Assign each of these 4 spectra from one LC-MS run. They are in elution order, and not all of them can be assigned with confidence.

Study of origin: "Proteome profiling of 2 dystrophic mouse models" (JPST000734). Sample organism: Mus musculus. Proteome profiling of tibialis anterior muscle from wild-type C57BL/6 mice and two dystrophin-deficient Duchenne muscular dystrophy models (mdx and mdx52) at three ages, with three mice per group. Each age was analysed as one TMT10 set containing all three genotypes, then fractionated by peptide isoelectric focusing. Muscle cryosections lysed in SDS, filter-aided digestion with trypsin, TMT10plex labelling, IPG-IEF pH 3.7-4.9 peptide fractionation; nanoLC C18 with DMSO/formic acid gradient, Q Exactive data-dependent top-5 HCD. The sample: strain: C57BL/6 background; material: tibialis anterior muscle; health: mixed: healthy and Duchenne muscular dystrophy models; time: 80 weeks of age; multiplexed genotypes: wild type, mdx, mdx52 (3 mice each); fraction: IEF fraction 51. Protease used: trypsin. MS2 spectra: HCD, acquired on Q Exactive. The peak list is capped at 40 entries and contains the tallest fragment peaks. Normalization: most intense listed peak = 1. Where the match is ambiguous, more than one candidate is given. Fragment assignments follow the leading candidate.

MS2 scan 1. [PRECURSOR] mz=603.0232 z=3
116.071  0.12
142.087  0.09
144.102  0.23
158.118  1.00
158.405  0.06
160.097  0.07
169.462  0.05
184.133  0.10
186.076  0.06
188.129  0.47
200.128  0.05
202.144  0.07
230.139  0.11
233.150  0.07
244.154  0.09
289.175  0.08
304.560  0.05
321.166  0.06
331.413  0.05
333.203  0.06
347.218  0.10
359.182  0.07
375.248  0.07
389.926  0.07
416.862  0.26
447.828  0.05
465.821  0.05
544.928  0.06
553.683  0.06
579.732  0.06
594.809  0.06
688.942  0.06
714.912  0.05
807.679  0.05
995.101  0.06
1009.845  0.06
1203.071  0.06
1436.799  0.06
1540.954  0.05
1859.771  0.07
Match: unassigned

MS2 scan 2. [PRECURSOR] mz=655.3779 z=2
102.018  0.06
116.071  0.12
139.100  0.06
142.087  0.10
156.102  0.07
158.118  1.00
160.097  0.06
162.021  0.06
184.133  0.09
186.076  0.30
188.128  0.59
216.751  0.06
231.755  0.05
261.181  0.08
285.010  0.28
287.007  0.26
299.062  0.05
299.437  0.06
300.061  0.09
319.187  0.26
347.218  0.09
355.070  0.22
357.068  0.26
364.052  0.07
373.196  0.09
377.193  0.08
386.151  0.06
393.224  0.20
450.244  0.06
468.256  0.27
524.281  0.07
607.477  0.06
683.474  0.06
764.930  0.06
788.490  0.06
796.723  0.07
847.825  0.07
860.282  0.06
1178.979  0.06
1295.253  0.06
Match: none found

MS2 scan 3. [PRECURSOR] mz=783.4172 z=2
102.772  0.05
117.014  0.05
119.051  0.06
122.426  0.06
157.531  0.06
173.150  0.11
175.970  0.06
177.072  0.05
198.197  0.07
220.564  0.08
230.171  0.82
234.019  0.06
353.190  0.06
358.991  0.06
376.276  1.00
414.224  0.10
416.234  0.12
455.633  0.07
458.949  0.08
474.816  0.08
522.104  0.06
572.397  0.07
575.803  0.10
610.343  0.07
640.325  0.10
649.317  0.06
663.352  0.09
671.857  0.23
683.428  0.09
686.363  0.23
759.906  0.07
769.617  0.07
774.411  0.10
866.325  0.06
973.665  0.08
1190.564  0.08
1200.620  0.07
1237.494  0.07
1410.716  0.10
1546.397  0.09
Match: no reliable match

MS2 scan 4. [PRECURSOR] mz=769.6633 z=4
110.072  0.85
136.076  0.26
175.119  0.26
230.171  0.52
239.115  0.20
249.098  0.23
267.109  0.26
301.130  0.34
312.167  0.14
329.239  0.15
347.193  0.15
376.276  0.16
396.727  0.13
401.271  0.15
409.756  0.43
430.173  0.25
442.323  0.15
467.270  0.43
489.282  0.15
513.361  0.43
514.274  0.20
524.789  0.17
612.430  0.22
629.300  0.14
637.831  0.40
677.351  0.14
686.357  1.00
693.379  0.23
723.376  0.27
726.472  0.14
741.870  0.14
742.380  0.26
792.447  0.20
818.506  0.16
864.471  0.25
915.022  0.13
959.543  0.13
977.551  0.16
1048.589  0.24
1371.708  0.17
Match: unknown